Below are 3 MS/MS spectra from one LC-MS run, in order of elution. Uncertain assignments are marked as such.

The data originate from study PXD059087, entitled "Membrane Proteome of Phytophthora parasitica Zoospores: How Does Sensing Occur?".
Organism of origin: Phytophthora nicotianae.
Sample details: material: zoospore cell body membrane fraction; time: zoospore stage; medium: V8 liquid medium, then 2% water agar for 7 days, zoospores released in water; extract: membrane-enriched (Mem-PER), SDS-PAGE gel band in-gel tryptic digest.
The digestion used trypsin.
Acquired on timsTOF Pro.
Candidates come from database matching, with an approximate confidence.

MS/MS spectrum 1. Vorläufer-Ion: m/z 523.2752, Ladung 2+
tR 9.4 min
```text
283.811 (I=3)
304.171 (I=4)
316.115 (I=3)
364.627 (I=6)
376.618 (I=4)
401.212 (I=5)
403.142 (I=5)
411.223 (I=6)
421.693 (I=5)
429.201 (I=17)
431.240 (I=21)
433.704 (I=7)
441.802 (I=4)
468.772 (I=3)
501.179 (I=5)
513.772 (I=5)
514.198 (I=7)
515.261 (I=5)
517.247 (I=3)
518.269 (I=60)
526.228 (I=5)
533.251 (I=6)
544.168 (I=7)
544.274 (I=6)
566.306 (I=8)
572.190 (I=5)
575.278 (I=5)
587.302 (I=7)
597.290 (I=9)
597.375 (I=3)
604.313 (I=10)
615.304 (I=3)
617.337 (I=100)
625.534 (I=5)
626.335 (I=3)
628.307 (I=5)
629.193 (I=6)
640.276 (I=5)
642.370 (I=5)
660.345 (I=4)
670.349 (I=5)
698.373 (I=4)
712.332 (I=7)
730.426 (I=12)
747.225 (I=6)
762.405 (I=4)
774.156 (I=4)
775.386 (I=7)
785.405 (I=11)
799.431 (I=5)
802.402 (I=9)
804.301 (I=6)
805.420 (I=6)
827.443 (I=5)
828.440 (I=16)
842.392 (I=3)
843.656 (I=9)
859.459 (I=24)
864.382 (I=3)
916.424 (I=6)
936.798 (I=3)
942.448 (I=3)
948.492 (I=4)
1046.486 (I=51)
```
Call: GEEIVSGAQR (confidence 0.75)
Precursor neutral mass: 1044.536 Da
Fragment matches: b3 316.115; b4 429.201; y4 431.240; y5 518.269; b6-H2O 597.290; b6 615.304; y6 617.337; y7 730.426; y8 859.459

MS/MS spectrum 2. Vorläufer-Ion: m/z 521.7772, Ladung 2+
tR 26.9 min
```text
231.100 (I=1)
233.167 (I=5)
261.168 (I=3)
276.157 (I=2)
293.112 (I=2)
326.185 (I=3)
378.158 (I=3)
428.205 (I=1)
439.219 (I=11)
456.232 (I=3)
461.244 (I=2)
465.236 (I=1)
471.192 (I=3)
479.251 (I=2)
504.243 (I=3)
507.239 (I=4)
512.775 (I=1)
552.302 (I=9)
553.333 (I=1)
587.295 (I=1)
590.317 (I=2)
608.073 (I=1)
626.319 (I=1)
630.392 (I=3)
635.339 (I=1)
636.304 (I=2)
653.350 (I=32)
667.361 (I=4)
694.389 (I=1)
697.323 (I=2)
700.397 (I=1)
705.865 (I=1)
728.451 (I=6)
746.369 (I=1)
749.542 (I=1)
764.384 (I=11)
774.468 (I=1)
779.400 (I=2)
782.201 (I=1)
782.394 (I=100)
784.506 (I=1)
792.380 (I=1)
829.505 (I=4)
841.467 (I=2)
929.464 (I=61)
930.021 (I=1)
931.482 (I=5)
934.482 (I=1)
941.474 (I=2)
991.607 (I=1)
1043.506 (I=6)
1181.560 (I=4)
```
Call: LFETLYEK (confidence 0.95)
Modifications: none
Matched intensity: 74%
Cleavages seen: 6 of 7
Precursor neutral mass: 1041.540 Da
Fragment matches: internal ET 231.100; a2 233.167; y2 276.157; internal YE 293.112; y3 439.219; y7-H2O^2 456.232; y7^2 465.236; prec-H2O^2 512.775; y4 552.302; y5-H2O 635.339; y5 653.350; y6-H2O 764.384; y6 782.394; y7 929.464

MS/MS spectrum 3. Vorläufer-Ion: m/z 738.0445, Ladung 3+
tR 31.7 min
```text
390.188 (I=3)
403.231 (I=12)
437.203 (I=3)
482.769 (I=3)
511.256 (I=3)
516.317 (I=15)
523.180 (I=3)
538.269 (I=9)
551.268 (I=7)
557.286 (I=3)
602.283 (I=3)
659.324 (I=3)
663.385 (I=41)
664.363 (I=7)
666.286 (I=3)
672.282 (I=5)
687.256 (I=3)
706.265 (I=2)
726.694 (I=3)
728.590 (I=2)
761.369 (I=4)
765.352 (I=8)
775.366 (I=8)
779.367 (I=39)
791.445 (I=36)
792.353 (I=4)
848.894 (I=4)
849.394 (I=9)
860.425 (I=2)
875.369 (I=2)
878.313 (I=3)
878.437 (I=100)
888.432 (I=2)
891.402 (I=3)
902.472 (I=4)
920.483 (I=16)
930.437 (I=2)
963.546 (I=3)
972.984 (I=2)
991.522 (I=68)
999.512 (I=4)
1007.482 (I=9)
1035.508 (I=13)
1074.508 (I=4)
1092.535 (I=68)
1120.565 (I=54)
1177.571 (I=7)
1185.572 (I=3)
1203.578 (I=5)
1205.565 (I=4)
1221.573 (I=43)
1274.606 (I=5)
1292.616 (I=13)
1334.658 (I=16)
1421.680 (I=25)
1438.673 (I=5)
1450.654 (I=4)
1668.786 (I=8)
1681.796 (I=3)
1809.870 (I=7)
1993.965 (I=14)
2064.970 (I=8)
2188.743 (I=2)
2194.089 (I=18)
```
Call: no reliable match
Precursor neutral mass: 2211.112 Da
Several fragments fit a peptide of similar m/z: LGEHNIDVLEGNEQFINAAK/3 at m/z 737.70, with y4 403.231; y5 516.317; y6 663.385; b7 779.367; y7 791.445; b8 878.437; y8 920.483; b9 991.522; b10 1120.565; b18 1993.965